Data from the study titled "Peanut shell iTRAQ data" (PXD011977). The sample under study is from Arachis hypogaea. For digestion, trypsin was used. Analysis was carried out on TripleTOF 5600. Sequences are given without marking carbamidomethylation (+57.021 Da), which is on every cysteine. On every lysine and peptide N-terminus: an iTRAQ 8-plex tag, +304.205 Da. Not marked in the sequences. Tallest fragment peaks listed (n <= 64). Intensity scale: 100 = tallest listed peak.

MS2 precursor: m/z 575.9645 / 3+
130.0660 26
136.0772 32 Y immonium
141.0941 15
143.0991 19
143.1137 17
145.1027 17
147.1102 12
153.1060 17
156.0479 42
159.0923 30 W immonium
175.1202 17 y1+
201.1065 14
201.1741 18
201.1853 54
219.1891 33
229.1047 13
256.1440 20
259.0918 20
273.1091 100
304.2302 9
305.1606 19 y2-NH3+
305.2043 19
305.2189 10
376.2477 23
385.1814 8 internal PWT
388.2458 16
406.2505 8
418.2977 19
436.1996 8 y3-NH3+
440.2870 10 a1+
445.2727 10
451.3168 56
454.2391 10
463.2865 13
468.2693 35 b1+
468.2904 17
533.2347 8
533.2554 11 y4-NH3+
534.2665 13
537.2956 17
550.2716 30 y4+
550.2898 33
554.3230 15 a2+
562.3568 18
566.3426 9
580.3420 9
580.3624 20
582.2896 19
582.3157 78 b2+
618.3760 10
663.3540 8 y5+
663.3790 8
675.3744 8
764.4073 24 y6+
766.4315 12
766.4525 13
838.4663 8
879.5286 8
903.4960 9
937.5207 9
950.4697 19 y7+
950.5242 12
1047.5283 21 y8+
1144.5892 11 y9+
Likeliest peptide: YNPPWTIPMFR
Certainty: high
Competing matches: none in contention
Mods: only the fixed ones | Formula: C76[13C]7H120N19[15N]O18S | Mass error: -17.3 ppm | Bond coverage: 8 of 10 | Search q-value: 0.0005 | Protein: Heme-binding-like protein (Ahy_A02g006935, A0A445EBP2) | Residues whose order the peaks leave open: P8-F10